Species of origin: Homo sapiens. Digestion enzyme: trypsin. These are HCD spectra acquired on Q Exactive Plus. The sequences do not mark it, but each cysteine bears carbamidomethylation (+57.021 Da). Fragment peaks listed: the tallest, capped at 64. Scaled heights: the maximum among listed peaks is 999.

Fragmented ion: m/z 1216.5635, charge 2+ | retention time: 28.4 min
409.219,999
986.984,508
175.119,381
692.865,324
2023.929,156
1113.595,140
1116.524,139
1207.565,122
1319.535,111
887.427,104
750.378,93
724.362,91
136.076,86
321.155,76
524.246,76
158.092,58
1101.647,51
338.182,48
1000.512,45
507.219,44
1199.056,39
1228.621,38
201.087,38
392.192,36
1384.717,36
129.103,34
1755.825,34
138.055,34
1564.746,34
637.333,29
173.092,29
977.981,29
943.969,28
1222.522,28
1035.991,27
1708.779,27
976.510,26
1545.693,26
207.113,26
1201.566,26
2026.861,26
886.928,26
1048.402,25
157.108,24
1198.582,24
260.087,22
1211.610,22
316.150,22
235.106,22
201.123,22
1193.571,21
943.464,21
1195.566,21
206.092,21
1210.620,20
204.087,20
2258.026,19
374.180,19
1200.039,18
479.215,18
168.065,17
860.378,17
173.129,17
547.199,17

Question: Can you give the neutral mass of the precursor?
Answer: Result 2431.112 Da; calc: (m/z − 1.00728) × 2.

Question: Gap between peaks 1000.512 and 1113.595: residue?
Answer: Observed difference: 113.083. Matching residue: leucine or isoleucine (L/I). Residue mass: 113.084.

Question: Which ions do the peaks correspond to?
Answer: 136.076 -> immonium Y, 157.108 -> y1-H2O, 158.092 -> y1-NH3, 173.092 -> a2, 173.129 -> internal SL-CO, 175.119 -> y1, 201.087 -> b2, 201.123 -> internal SL, 207.113 -> internal AY-CO, 235.106 -> internal AY, 260.087 -> internal SGD, 316.150 -> internal DSL, 321.155 -> y2-NH3, 338.182 -> y2, 392.192 -> y3-NH3, 409.219 -> y3, 479.215 -> internal YSID, 507.219 -> y4-NH3, 524.246 -> y4, 547.199 -> b6, 637.333 -> y5, 692.865 -> y11++, 724.362 -> y6, 750.378 -> y12++, 886.928 -> y15++, 887.427 -> y7, 943.464 -> y16++, 943.969 -> y16++ 13C, 977.981 -> y17-H2O++, 986.984 -> y17++, 1000.512 -> y8, 1035.991 -> y18-NH3++, 1048.402 -> b11, 1113.595 -> y9, 1116.524 -> y20++, 1207.565 -> precursor-H2O++, 1210.620 -> y10-H2O, 1228.621 -> y10, 1319.535 -> b13, 1384.717 -> y11, 1545.693 -> b15, 1708.779 -> b16, 1755.825 -> y15-NH3, 2258.026 -> b21

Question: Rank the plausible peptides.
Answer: AESGDSLGSEDRDLLYSIDAYR [99%]

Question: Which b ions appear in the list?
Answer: b2, b6, b11, b13, b15, b16 and b21.

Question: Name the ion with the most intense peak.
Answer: The ion at m/z 409.219 is y3, corresponding to the last 3 residues (AYR), charge 1+.

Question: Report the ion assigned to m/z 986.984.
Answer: The ion y17++ accounts for m/z 986.984: the last 17 residues (SLGSEDRDLLYSIDAYR), charge 2+.

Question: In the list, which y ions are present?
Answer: y1, y2, y3, y4, y5, y6, y7, y8, y9, y10, y11, y12, y15, y16, y17 and y20.